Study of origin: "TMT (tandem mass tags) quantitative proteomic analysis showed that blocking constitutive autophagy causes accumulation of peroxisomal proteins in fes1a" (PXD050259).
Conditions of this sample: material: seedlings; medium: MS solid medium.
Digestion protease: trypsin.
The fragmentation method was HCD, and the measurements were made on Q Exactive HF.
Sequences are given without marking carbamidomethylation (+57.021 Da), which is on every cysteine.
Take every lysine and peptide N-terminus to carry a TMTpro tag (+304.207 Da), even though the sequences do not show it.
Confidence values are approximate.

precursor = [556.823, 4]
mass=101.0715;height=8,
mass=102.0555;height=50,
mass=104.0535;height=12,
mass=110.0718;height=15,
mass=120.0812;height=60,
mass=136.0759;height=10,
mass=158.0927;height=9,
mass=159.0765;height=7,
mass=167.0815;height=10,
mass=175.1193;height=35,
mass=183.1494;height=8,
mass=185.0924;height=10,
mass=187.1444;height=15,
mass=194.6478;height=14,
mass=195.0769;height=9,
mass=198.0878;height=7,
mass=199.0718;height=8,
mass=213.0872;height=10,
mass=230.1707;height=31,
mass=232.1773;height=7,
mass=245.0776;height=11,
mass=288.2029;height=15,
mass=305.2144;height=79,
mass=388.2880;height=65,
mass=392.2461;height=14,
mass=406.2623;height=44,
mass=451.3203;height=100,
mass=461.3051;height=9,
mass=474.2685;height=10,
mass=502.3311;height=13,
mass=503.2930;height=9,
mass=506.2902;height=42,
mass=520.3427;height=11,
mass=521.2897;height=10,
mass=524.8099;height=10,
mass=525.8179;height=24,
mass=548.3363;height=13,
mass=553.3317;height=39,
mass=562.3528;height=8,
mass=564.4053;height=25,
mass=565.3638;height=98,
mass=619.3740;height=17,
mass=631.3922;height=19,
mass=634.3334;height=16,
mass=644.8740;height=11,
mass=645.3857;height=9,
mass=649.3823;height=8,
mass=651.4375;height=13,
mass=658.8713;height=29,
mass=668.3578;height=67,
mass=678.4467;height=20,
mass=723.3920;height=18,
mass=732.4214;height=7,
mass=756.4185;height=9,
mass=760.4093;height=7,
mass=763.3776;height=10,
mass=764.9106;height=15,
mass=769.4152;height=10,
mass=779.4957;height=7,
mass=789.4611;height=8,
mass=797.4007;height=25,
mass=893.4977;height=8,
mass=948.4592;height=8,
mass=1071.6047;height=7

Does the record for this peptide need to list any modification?
No, none.

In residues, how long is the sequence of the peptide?
A total of 11 residues.

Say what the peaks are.
451.32 [y(1)+ +K], 565.36 [y(2)+ +N], 678.45 [y(3)+ +I], 779.50 [y(4)+ +T], 406.26 [b(1)+ +T], 553.33 [b(2)+ +F], 668.36 [b(3)+ +D], 797.40 [b(4)+ +E], 658.87 [b(6)++ +SK], 723.39 [b(7)++ +E], 548.34 [y(2)-NH3+], 764.91 [b(8)-H2O++], 245.08 [int. DE], 502.33 [int. SK-H2O], 520.34 [int. SK], 562.35 [int. KE], 649.38 [int. ESK], 102.06 [immonium E], 120.08 [immonium F], 305.21 [tag ion]

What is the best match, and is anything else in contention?
TFDESKETINK
Assignment confidence: 99%

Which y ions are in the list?
y1, y2, y3 and y4.

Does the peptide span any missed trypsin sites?
1, located after K6.